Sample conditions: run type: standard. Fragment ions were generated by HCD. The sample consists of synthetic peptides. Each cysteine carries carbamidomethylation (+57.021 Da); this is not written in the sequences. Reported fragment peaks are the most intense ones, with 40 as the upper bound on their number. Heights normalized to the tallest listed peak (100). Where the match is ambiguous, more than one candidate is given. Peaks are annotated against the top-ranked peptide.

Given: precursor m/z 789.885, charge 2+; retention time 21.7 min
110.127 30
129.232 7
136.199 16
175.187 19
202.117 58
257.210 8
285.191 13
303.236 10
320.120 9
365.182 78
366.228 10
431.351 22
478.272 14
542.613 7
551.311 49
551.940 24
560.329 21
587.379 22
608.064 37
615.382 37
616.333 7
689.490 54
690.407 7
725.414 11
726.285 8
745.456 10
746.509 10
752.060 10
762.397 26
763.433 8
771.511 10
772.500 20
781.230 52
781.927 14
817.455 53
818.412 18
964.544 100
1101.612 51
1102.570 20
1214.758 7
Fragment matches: nothing assigned
Peptide: SNYLHFQEEKQR, probability 60%